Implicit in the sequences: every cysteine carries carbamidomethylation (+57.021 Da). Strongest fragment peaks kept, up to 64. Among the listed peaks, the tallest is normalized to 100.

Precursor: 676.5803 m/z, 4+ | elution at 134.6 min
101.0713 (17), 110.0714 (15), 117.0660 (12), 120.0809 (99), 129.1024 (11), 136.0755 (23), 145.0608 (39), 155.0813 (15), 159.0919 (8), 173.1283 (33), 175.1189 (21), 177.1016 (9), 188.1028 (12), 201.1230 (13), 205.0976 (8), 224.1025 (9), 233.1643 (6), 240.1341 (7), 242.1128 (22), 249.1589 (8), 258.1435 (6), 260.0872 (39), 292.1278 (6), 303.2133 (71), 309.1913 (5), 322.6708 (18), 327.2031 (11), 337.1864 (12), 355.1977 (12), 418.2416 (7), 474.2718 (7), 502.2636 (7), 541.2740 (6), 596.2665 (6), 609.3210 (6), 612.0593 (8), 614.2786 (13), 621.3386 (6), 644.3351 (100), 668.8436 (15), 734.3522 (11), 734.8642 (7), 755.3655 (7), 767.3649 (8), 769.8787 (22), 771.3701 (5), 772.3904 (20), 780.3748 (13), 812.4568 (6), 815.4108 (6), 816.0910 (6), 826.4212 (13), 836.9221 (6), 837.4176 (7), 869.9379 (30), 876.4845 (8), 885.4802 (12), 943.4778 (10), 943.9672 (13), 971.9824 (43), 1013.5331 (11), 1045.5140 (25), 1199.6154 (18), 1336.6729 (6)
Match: SGDPGSLFGFSLAMHWQLQPEDKR
Estimated probability: 0.99
Modifications: none | Precursor mass error: +0.4 ppm | From protein: Integrin alpha-6 (Itga6, Q61739) | Residues: 37-60 | Taxon: Mus musculus | Neutral mass: 2702.292 Da | Residues whose order the peaks leave open: S1-G2, P4-L7, A13-M14, P20-E21
Peak assignments: 101.0713 = Imm-Q; 110.0714 = Imm-H; 117.0660 = a2; 120.0809 = Imm-F; 145.0608 = b2; 155.0813 = int(PG); 159.0919 = Imm-W; 173.1283 = int(SL-CO); 175.1189 = y1; 177.1016 = int(FG-CO); 201.1230 = int(SL); 205.0976 = int(FG); 224.1025 = int(PGS-H2O); 240.1341 = int(GSL-H2O); 242.1128 = int(PGS); 258.1435 = int(GSL); 260.0872 = b3; 292.1278 = int(GFS); 303.2133 = y2; 322.6708 = y5++; 355.1977 = int(PGSL); 418.2416 = y3; 502.2636 = int(PGSLF); 596.2665 = b7-H2O; 614.2786 = b7; 644.3351 = y5; 668.8436 = y10++; 755.3655 = y6-NH3; 769.8787 = y12++; 772.3904 = y6; 815.4108 = y21+++; 826.4212 = y13++; 869.9379 = y14++; 885.4802 = y7; 943.4778 = y15++; 971.9824 = y16++; 1013.5331 = y8; 1045.5140 = y17++; 1199.6154 = y9; 1336.6729 = y10

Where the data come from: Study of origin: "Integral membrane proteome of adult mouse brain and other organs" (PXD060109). Source species: Mus musculus. Experimental condition: genotype: wild type; material: intestine; extract: integral membrane fraction (carbonate-extracted); time: adult. The sample was digested using trypsin.